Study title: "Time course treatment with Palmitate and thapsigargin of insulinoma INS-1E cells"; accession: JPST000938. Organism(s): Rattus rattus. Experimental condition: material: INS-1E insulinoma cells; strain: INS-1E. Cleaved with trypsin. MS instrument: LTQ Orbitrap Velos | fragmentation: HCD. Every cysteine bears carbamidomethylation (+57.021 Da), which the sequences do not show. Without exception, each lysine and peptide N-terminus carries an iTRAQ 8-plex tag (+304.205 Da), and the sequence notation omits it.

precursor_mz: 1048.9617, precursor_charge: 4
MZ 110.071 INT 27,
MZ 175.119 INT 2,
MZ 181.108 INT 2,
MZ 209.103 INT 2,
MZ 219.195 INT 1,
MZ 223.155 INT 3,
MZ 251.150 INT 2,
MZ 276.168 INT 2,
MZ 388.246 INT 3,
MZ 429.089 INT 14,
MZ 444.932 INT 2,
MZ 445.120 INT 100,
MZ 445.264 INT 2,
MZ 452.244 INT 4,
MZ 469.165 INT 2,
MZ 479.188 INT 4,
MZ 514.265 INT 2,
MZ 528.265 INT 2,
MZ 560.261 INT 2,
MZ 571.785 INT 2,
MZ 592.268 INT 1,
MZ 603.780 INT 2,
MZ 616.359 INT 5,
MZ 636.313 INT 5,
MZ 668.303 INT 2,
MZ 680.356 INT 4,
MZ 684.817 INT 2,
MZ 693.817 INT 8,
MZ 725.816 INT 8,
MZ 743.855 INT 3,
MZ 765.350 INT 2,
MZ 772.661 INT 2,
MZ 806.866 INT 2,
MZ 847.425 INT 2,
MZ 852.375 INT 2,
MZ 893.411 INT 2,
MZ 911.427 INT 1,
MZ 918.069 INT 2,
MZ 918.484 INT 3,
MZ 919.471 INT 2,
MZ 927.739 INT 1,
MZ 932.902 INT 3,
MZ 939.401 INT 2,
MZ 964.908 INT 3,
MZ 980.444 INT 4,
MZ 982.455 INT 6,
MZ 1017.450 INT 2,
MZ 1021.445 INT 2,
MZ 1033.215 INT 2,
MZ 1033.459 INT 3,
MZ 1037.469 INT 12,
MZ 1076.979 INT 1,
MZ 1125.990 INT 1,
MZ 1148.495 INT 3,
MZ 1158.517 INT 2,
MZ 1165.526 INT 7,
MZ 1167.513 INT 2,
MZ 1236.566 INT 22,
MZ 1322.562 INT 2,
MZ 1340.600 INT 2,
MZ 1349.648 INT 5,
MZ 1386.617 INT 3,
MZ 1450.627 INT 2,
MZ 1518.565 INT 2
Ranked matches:
1. M(ox)LDACAHSEDPEHDISGEM(ox)SSAHIAQGSQESCITR 99%
Formula: C160[13C]7H266N51[15N]O66S4
Cleavages seen: 21 of 34
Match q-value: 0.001
Observed mass: 4191.818 Da
Residues whose order the peaks leave open: L2-D3, A4-C5, P11-D14, S16-A22, S31-I33
Interpreted peaks:
H immonium 110.071
y11 1236.566
y9 1037.469
b10^2 725.816
y10 1165.526
b6 982.455
y12 1349.648
b3-CH4SO 616.359
y5 636.313
DPEH internal 479.188
b1 452.244
y8 980.444
b3 680.356
b10-CH4SO 1386.617
b14^2 964.908
y13^2 743.855
y10-NH3 1148.495
y1 175.119
y6 765.350
y7 893.411
HSED internal 469.165
y2 276.168
b15^2 1021.445
b9^2 668.303
b7^2 560.261
b5-CH4SO 847.425
b10 1450.627
b8^2 603.780
PEHDI internal 592.268
b5 911.427